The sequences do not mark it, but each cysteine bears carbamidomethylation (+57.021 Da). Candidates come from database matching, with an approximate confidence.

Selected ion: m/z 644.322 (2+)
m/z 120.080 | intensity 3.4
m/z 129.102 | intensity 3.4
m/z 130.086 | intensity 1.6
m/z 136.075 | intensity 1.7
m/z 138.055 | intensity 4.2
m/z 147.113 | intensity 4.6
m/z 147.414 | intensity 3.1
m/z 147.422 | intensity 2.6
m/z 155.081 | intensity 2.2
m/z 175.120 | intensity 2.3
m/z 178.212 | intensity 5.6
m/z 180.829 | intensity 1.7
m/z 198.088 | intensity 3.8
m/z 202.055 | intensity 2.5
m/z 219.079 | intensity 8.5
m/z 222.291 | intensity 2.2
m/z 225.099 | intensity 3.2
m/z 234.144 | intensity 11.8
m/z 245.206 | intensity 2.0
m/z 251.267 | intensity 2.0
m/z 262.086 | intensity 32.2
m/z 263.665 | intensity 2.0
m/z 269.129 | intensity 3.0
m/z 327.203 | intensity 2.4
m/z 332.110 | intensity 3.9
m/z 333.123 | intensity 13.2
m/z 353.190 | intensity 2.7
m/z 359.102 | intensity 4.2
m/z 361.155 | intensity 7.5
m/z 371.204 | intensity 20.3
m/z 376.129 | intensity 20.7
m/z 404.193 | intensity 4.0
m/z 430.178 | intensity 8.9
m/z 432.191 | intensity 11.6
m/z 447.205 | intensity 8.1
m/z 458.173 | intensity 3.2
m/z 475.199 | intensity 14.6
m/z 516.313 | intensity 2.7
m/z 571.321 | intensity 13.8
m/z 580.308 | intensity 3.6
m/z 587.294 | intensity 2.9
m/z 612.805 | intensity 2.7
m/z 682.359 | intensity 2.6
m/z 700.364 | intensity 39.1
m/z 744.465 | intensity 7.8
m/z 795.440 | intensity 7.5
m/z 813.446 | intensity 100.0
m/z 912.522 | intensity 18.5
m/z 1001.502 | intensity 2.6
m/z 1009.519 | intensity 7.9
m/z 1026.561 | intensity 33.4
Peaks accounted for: y1 147.11 | y2 234.14 | y3 371.20 | y5 571.32 | y6 700.36 | y7 813.45 | y8 912.52 | y9 1026.56 | y10++ 587.29 | b2 262.09 | b3 376.13 | b4 475.20 | y1-H2O 129.10 | y1-NH3 130.09 | y3-H2O 353.19 | y6-H2O 682.36 | y7-H2O 795.44 | b2-CH4SO 198.09 | b3-NH3 359.10 | b4-NH3 458.17 | a4 447.21 | int HS 225.10 | int NVI 327.20 | int M(ox)NV 361.16
Best hit: (carb)-AM(ox)NVIESLHSK
Estimated confidence: 0.85
Alternatives: -
PTMs: carbamylation on the N-terminus and oxidation on M2
Elemental formula: C53H90N16O19S
Matched intensity: 75%
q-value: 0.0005
Precursor neutral mass: 1286.629 Da
Stretches of unproven order: S7-L8

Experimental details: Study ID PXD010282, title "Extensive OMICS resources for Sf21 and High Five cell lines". Species listed for the study: Spodoptera frugiperda and Trichoplusia ni. Sample details: strain: High Five; material: cells; extract: tryptic peptides, high pH reversed-phase prefractionated; method: MaxQuant Andromeda peak list, HCD FTMS. Protease used: trypsin. Where isotope peaks gave a fragment's charge, it was converted to its singly charged m/z.